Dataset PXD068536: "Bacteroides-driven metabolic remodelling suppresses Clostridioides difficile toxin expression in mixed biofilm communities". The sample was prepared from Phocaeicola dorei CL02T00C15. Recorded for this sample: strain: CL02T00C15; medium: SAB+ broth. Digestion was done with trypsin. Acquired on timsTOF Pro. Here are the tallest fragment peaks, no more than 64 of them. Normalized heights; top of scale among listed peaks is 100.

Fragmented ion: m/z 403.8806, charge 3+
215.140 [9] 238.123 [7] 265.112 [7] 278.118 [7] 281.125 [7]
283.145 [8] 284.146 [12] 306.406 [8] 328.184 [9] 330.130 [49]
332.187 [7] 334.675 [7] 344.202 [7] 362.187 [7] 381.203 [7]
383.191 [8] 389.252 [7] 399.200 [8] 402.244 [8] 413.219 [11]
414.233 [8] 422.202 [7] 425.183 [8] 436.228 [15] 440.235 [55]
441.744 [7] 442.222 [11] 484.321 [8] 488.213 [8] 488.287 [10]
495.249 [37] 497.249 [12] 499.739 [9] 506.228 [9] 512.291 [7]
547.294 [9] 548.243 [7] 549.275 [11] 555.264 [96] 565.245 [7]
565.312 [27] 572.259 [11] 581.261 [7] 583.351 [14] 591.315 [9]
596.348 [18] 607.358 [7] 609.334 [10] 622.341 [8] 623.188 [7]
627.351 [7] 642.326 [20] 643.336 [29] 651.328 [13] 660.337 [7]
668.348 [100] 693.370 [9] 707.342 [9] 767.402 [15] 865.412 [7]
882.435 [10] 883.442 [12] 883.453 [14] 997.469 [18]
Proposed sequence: IVDDVLDQHR (very strong)
Matched intensity: 41%; Bonds covered: 6 of 9; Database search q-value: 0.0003; From protein: Polyribonucleotide nucleotidyltransferase (pnp, A0AA37KL73); Protein positions: 385-394; Precursor neutral mass: 1208.620 Da; Order not fixed by the main ion series: I1-V2, Q8-R10
Annotation:
328.184 b3+
330.130 VDD internal
334.675 y5++
440.235 y3+
555.264 y4+
651.328 y5-NH3+
668.348 y5+
767.402 y6+
865.412 y7-NH3+
882.435 y7+
997.469 y8+